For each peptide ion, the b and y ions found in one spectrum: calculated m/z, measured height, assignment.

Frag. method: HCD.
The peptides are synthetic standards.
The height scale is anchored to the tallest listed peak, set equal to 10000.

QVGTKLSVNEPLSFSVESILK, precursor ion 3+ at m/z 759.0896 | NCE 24
• mz:147.11 rel:441 id:y1
• mz:228.13 rel:1323 id:b2
• mz:260.20 rel:441 id:y2
• mz:373.28 rel:294 id:y3
• mz:460.31 rel:1030 id:y4
• mz:461.77 rel:294 id:y8 2+
• mz:464.27 rel:147 id:b9 2+
• mz:528.79 rel:1617 id:b10 2+
• mz:577.31 rel:1471 id:b11 2+
• mz:589.36 rel:1177 id:y5
• mz:610.35 rel:10000 id:y11 2+
• mz:633.86 rel:1030 id:b12 2+
• mz:674.87 rel:441 id:y12 2+
• mz:677.37 rel:735 id:b13 2+
• mz:688.42 rel:1471 id:y6
• mz:731.89 rel:147 id:y13 2+
• mz:750.91 rel:294 id:b14 2+
• mz:775.46 rel:4412 id:y7
• mz:794.42 rel:147 id:b15 2+
• mz:813.48 rel:441 id:b8
• mz:908.48 rel:147 id:b17 2+
• mz:922.52 rel:3530 id:y8
• mz:927.53 rel:441 id:b9
• mz:1009.56 rel:6323 id:y9
• mz:1024.57 rel:3088 id:y19 2+
• mz:1056.57 rel:2500 id:b10
• mz:1074.10 rel:147 id:y20 2+
• mz:1122.64 rel:1471 id:y10
• mz:1219.69 rel:4707 id:y11
• mz:1348.74 rel:294 id:y12

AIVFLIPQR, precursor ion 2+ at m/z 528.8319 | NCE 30
• mz:175.12 rel:500 id:y1
• mz:185.13 rel:7002 id:b2
• mz:284.20 rel:3401 id:b3
• mz:303.18 rel:100 id:y2
• mz:387.24 rel:400 id:y6 2+
• mz:400.23 rel:7598 id:y3
• mz:431.27 rel:1700 id:b4
• mz:436.77 rel:200 id:y7 2+
• mz:513.31 rel:5098 id:y4
• mz:544.35 rel:1100 id:b5
• mz:626.40 rel:7500 id:y5
• mz:657.43 rel:100 id:b6
• mz:773.47 rel:10000 id:y6
• mz:872.54 rel:6099 id:y7

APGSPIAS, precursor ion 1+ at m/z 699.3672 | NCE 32
• mz:169.10 rel:1300 id:b2
• mz:177.09 rel:300 id:y2
• mz:226.12 rel:600 id:b3
• mz:290.17 rel:500 id:y3
• mz:313.15 rel:4900 id:b4
• mz:387.22 rel:10000 id:y4
• mz:410.20 rel:1600 id:b5
• mz:474.26 rel:700 id:y5
• mz:523.29 rel:4800 id:b6
• mz:594.32 rel:2800 id:b7
• mz:628.33 rel:2800 id:y7

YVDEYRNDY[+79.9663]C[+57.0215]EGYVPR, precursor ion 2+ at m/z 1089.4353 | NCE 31
• mz:175.12 rel:1100 id:y1
• mz:272.17 rel:10000 id:y2
• mz:371.24 rel:2600 id:y3
• mz:534.30 rel:700 id:y4
• mz:591.32 rel:5498 id:y5
• mz:720.37 rel:600 id:y6
• mz:754.80 rel:1200 id:y11 2+
• mz:826.37 rel:1801 id:b6
• mz:836.33 rel:5400 id:y12 2+
• mz:900.86 rel:9302 id:y13 2+
• mz:958.37 rel:2400 id:y14 2+
• mz:1055.44 rel:4399 id:b8
• mz:1123.43 rel:5801 id:y8
• mz:1238.45 rel:900 id:y9
• mz:1352.50 rel:2100 id:y10
• mz:1587.55 rel:700 id:b11
• mz:1807.63 rel:900 id:b13
• mz:1906.70 rel:2500 id:b14

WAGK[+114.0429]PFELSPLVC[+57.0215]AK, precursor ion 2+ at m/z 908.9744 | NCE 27
• mz:147.11 rel:100 id:y1
• mz:218.15 rel:200 id:y2
• mz:258.12 rel:600 id:b2
• mz:378.18 rel:1000 id:y3
• mz:477.25 rel:400 id:y4
• mz:557.28 rel:4099 id:b4
• mz:630.84 rel:1000 id:y11 2+
• mz:687.39 rel:1200 id:y6
• mz:751.91 rel:500 id:y12 2+
• mz:774.42 rel:1000 id:y7
• mz:780.42 rel:600 id:y13 2+
• mz:815.93 rel:600 id:y14 2+
• mz:887.50 rel:800 id:y8
• mz:930.45 rel:200 id:b7
• mz:1016.54 rel:400 id:y9
• mz:1043.53 rel:300 id:b8
• mz:1130.56 rel:400 id:b9
• mz:1163.61 rel:200 id:y10
• mz:1260.67 rel:10000 id:y11
• mz:1439.77 rel:200 id:b12
• mz:1559.83 rel:200 id:y13
• mz:1670.84 rel:200 id:b14

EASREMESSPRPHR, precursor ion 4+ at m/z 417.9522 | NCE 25
• mz:175.12 rel:900 id:y1
• mz:331.70 rel:1500 id:y5 2+
• mz:375.21 rel:1200 id:y6 2+
• mz:409.23 rel:400 id:y3
• mz:418.73 rel:10000 id:y7 2+
• mz:461.23 rel:900 id:y11 3+
• mz:483.25 rel:9702 id:y8 2+
• mz:490.24 rel:3000 id:y12 3+
• mz:513.92 rel:1000 id:y13 3+
• mz:548.77 rel:1300 id:y9 2+
• mz:613.29 rel:400 id:y10 2+

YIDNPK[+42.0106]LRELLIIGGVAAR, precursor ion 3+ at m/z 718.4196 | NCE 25
• mz:277.15 rel:1300 id:b2
• mz:317.19 rel:200 id:y3
• mz:322.20 rel:300 id:y7 2+
• mz:378.74 rel:300 id:y8 2+
• mz:392.18 rel:600 id:b3
• mz:416.26 rel:100 id:y4
• mz:473.28 rel:1200 id:y5
• mz:506.22 rel:500 id:b4
• mz:521.79 rel:100 id:b8 2+
• mz:530.30 rel:5000 id:y6
• mz:586.31 rel:600 id:b9 2+
• mz:642.85 rel:2100 id:b10 2+
• mz:643.39 rel:3799 id:y7
• mz:699.39 rel:3501 id:b11 2+
• mz:755.94 rel:2300 id:b12 2+
• mz:756.47 rel:2400 id:y8
• mz:775.99 rel:300 id:y14 2+
• mz:812.48 rel:700 id:b13 2+
• mz:824.52 rel:4600 id:y15 2+
• mz:840.99 rel:300 id:b14 2+
• mz:869.56 rel:1000 id:y9
• mz:881.54 rel:2200 id:y16 2+
• mz:886.47 rel:100 id:b7
• mz:939.05 rel:10000 id:y17 2+
• mz:995.59 rel:600 id:y18 2+
• mz:1042.57 rel:100 id:b8
• mz:1171.61 rel:100 id:b9
• mz:1284.69 rel:300 id:b10
• mz:1397.78 rel:600 id:b11
• mz:1510.86 rel:300 id:b12

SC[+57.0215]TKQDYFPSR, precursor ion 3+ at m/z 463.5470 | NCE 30
• mz:175.12 rel:1400 id:y1
• mz:180.11 rel:1500 id:y3 2+
• mz:248.07 rel:900 id:b2
• mz:253.64 rel:100 id:y4 2+
• mz:262.15 rel:700 id:y2
• mz:349.12 rel:300 id:b3
• mz:359.20 rel:10000 id:y3
• mz:360.65 rel:500 id:b6 2+
• mz:506.27 rel:3301 id:y4
• mz:520.76 rel:400 id:y8 2+
• mz:571.29 rel:700 id:y9 2+
• mz:605.27 rel:300 id:b5
• mz:651.30 rel:200 id:y10 2+
• mz:669.34 rel:900 id:y5
• mz:720.30 rel:2100 id:b6
• mz:784.36 rel:900 id:y6
• mz:883.36 rel:1500 id:b7
• mz:912.42 rel:1100 id:y7

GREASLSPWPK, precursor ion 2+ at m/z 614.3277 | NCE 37
• mz:147.11 rel:2300 id:y1
• mz:214.13 rel:300 id:b2
• mz:244.17 rel:10000 id:y2
• mz:343.17 rel:300 id:b3
• mz:351.18 rel:200 id:b7 2+
• mz:399.71 rel:600 id:b8 2+
• mz:414.21 rel:200 id:b4
• mz:430.24 rel:400 id:y3
• mz:492.75 rel:100 id:b9 2+
• mz:501.24 rel:700 id:b5
• mz:527.30 rel:300 id:y4
• mz:614.33 rel:2900 id:y5
• mz:701.36 rel:4199 id:b7
• mz:798.41 rel:400 id:b8
• mz:814.45 rel:100 id:y7
• mz:984.49 rel:3201 id:b9

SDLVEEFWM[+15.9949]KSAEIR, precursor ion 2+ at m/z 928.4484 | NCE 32
• mz:175.12 rel:1801 id:y1
• mz:203.07 rel:1200 id:b2
• mz:288.20 rel:4199 id:y2
• mz:316.15 rel:10000 id:b3
• mz:415.22 rel:2500 id:b4
• mz:417.25 rel:600 id:y3
• mz:425.73 rel:100 id:y7 2+
• mz:488.28 rel:1500 id:y4
• mz:518.77 rel:200 id:y8 2+
• mz:544.26 rel:1300 id:b5
• mz:575.31 rel:4299 id:y5
• mz:592.30 rel:600 id:y9 2+
• mz:656.82 rel:1200 id:y10 2+
• mz:673.30 rel:1899 id:b6
• mz:703.41 rel:3201 id:y6
• mz:721.34 rel:1801 id:y11 2+
• mz:770.88 rel:1000 id:y12 2+
• mz:820.37 rel:900 id:b7
• mz:827.42 rel:1600 id:y13 2+
• mz:850.45 rel:2700 id:y7
• mz:1006.45 rel:700 id:b8
• mz:1036.52 rel:3701 id:y8
• mz:1153.49 rel:200 id:b9
• mz:1183.59 rel:2900 id:y9
• mz:1312.64 rel:1700 id:y10
• mz:1441.68 rel:2600 id:y11
• mz:1540.75 rel:200 id:y12